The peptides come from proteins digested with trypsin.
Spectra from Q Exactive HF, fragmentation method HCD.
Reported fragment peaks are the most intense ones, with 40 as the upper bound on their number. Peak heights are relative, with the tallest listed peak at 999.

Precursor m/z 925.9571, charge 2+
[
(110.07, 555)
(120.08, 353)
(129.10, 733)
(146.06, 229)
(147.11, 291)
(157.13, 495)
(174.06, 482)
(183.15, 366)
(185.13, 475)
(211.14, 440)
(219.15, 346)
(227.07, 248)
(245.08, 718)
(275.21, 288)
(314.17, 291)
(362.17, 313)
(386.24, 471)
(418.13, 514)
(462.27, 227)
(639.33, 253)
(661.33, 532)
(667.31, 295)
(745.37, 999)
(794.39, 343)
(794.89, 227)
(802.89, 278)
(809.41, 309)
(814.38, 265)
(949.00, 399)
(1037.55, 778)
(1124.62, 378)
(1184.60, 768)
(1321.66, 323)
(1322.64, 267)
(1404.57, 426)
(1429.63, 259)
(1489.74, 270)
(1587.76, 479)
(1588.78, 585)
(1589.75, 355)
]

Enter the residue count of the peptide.
Number of residues: 16.

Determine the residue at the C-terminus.
Lysine (K).

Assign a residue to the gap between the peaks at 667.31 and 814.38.
Here the gap is 147.07, a match for phenylalanine (F) with its residue mass of 147.07.

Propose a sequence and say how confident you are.
1) VFDPAHFLDESGNFKK	99%

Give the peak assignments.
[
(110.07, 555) imm H
(120.08, 353) imm F
(129.10, 733) y1-18
(146.06, 229) n/a
(147.11, 291) y1
(157.13, 495) n/a
(174.06, 482) n/a
(183.15, 366) n/a
(185.13, 475) n/a
(211.14, 440) n/a
(219.15, 346) a2
(227.07, 248) internal-DE-18
(245.08, 718) internal-DE
(275.21, 288) y2
(314.17, 291) n/a
(362.17, 313) b3
(386.24, 471) n/a
(418.13, 514) n/a
(462.27, 227) n/a
(639.33, 253) a6
(661.33, 532) y11^2
(667.31, 295) b6
(745.37, 999) y13^2
(794.39, 343) n/a
(794.89, 227) n/a
(802.89, 278) y14^2
(809.41, 309) y7
(814.38, 265) b7
(949.00, 399) n/a
(1037.55, 778) y9
(1124.62, 378) n/a
(1184.60, 768) y10
(1321.66, 323) y11
(1322.64, 267) n/a
(1404.57, 426) n/a
(1429.63, 259) b13
(1489.74, 270) y13
(1587.76, 479) y14-17
(1588.78, 585) n/a
(1589.75, 355) n/a
]

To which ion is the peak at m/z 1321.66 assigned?
You are looking at y11 at m/z 1321.66, which corresponds to the last 11 residues (HFLDESGNFKK), charge 1+.

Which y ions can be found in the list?
y1, y2, y7, y9, y10, y11, y13 and y14.